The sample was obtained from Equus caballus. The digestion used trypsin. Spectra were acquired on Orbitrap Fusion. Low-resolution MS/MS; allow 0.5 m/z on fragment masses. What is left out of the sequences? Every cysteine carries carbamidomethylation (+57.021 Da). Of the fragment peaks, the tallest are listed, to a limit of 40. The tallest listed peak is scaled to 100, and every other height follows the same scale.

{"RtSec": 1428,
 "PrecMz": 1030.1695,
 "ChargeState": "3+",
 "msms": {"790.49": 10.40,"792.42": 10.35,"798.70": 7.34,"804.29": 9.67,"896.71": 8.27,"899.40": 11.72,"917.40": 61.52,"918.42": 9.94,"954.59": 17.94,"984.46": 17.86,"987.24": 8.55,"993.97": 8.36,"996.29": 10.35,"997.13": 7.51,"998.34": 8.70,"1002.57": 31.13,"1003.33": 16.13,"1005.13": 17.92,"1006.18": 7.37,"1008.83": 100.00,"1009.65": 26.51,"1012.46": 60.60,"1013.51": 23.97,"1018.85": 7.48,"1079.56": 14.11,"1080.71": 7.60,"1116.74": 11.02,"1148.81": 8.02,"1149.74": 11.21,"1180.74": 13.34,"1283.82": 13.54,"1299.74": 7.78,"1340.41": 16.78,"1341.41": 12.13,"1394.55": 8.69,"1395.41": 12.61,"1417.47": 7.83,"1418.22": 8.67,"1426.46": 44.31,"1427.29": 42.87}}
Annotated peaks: y(8) at 790.49 | y(11) +M[Oxidation]KD at 1180.74 | y(13) +VD at 1394.55 | y(19)^2+ at 1005.13 | y(22)^2+ +TAD at 1148.81 | y(25)^2+ +GNV at 1283.82 | y(26)^2+ +L at 1340.41 | y(28)^2+ +GD at 1426.46 | y(29)^3+ +V at 984.46 | b(8) at 792.42 | b(11) +TAD at 1079.56 | b(19)^2+ at 954.59 | b(22)^2+ +M[Oxidation]KD at 1149.74 | y(28)-18^2+ at 1417.47 | b(20)-18^2+ at 1018.85 | b(11) M+1 at 1080.71
Plausible peptides: {"HVGDLGNVTADENGKADVDM[Oxidation]KDSVISLSGK selected as M+1": 0.90}
Calculated monoisotopic mass: 3086.4826 Da; Share of listed intensity explained: 31%; Protein match: Superoxide dismutase [Cu-Zn] (SOD1, P00443); Position in protein: 81-110; Organism: Equus caballus